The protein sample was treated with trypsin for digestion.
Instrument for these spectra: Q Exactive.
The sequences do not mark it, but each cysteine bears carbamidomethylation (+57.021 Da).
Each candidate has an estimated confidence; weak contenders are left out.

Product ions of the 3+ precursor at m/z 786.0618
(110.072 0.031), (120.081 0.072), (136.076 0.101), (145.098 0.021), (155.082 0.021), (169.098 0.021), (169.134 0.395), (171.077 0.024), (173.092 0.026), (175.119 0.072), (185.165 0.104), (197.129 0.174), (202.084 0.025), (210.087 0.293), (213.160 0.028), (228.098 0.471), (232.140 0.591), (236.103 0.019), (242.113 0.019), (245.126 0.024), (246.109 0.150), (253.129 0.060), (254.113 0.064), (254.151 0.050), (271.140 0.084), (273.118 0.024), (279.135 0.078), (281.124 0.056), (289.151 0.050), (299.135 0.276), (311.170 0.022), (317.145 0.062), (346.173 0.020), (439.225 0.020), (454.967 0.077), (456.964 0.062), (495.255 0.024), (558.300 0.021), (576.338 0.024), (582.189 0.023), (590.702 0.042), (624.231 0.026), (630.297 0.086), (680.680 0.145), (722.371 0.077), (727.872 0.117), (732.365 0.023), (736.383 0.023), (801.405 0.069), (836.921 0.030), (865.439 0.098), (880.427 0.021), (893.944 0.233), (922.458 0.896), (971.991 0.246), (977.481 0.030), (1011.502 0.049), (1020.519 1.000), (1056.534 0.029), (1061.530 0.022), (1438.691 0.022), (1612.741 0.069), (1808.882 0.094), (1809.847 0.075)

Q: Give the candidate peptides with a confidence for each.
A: GSTAPVGGGAFPTIVEREPWDGR
Posterior probability: 99%

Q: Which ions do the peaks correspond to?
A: y1+ (175.119) | y2+ (232.140) | y5+ (630.297) | y12++ (727.872) | y13++ (801.405) | y14++ (836.921) | y15++ (865.439) | y16++ (893.944) | y17++ (922.458) | y18++ (971.991) | y19++ (1020.519) | b3+ (246.109) | b4+ (317.145) | y19-H2O++ (1011.502) | b3-H2O+ (228.098) | b4-H2O+ (299.135) | b6-H2O+ (495.255) | a4+ (289.151) | internal-TA-CO (145.098) | internal-TA-H2O (155.082) | internal-AP (169.098) | internal-PV-CO (169.134) | internal-TA (173.092) | internal-IV-CO (185.165) | internal-PV (197.129) | internal-IV (213.160) | internal-FP (245.126) | internal-PVG (254.151) | internal-VGGG (271.140) | internal-PVGG (311.170) | internal-FPT (346.173) | Imm-F (120.081)

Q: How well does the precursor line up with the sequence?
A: The theoretical value, m/z 786.0609, yields a relative error of +1.2 ppm.